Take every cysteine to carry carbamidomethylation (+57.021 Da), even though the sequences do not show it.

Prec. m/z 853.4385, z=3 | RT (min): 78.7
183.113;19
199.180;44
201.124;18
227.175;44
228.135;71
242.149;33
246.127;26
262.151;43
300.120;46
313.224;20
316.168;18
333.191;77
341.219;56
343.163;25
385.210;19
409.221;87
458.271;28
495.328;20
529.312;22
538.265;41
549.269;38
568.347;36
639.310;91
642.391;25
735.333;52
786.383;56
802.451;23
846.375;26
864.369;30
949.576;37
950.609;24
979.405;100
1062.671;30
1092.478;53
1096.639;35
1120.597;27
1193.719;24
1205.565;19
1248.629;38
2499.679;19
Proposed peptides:
- GAVIQVKPVGIMCLIDEGETDWK, firm, 99%
Modified residues: only the fixed ones
Matched intensity: 52%
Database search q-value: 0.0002
From protein: Inorganic pyrophosphatase (RRG08_027704, A0AAE0XM83)
Protein's organism: Elysia crispata
Precursor neutral mass: 2557.294 Da
Residues the ladder does not order: G1-V3, Q5-V6, K7-G10, G18-E19, T20-D21, W22-K23
Annotated peaks:
ion	m/z
internal LI-CO	199.180
internal LI	227.175
b3	228.135
internal IQ	242.149
a4	313.224
y2-NH3	316.168
y2	333.191
b4	341.219
y4	549.269
b6	568.347
y6	735.333
y7-H2O	846.375
y7	864.369
b10	949.576
y8	979.405
b11	1062.671
y9	1092.478
b12	1193.719
y10	1205.565

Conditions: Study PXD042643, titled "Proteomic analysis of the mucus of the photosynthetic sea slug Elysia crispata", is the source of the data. Sample source (organism): Elysia crispata. Sample details: material: mucus; time: adult. The proteins underwent trypsin digestion. The mass spectrometer used was Q Exactive, with HCD as the fragmentation method.